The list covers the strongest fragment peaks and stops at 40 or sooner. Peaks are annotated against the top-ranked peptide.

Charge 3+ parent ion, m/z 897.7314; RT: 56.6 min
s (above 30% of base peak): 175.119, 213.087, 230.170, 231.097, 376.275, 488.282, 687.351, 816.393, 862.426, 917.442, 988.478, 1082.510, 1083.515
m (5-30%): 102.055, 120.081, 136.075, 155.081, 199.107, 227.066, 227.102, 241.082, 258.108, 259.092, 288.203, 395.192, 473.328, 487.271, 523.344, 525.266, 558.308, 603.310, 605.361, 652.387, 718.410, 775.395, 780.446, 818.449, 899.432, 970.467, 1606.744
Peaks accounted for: 102.055 = Imm-E; 136.075 = Imm-Y; 175.119 = y1; 213.087 = PD internal; 230.170 = cleaved tag; 231.097 = ET internal; 241.082 = EE-H2O internal; 259.092 = EE internal; 487.271 = b2; 488.282 = y4; 558.308 = b3; 603.310 = y5; 687.351 = b4; 775.395 = y7; 816.393 = b5; 862.426 = y8; 899.432 = b6-H2O; 917.442 = b6; 970.467 = b7-H2O; 988.478 = b7; 1082.510 = y10; 1083.515 = y10 iso1
ID: (tmt)-QEAEETAPDLS(ph)EGYSTADELAR
ID confidence: confident, 98%
Mods: a TMT 6/10/11-plex tag on the N-terminus and phosphorylation on S11; Molecular formula: C106[13C]4H173N27[15N]O48P; Calculated monoisotopic mass: 2690.1799 Da; Intensity explained: 65%; Cleavages seen: 12 of 21; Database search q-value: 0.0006; Order not fixed by the main ion series: Q1-E2, P8-E12, G13-Y14, T16-A17, E19-A21

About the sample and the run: Sample from Mus musculus. The sample: strain: C57BL/6J; material: quadriceps muscle; extract: TiO2 phosphopeptide enrichment (acetyl-lysine flow-through); sex: female; mixed groups: young, aged, aged + Corylin, pooled reference. Peptides were produced with trypsin as the protease. Analysis was carried out on Orbitrap Fusion Lumos.